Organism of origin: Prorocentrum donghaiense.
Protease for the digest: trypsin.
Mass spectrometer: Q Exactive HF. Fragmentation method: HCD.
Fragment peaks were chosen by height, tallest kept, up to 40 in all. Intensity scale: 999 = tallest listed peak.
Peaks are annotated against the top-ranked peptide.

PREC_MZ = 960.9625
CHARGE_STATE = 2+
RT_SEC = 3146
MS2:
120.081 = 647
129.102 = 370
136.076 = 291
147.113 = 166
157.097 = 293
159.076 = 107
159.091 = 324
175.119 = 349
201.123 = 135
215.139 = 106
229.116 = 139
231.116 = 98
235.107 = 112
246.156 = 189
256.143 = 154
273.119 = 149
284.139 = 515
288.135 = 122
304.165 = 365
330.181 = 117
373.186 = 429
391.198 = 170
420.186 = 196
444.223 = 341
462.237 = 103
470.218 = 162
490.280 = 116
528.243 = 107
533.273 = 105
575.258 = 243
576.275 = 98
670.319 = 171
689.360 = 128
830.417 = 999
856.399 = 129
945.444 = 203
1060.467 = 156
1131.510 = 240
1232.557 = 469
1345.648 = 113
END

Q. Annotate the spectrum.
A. 175.119 is y1, 246.156 is y2, 490.280 is y4, 830.417 is y7, 945.444 is y8, 1060.467 is y9, 1131.510 is y10, 1232.557 is y11, 1345.648 is y12, 157.097 is b1, 304.165 is b2, 391.198 is b3, 462.237 is b4, 576.275 is b5, 689.360 is b6, 373.186 is b3-H2O, 444.223 is b4-H2O, 129.102 is a1, 159.076 is internal SA, 215.139 is internal IT, 235.107 is internal FS, 273.119 is internal SAN, 420.186 is internal FSAN, 120.081 is Imm-F

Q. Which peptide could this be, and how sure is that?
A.
* [+43.0058]-LFSANITADDPNEMIAR - 0.90

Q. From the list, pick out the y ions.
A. y1, y2, y4, y7, y8, y9, y10, y11 and y12.

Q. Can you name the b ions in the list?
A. b1, b2, b3, b4, b5 and b6.

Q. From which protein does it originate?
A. ribulose-bisphosphate carboxylase (rbcL, U3NHZ5), residues 271 to 287; the same sequence is also encoded elsewhere (other genes: 26).

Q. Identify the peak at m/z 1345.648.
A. The peak at m/z 1345.648 is y12: the last 12 residues (ITADDPNEMIAR), charge 1+.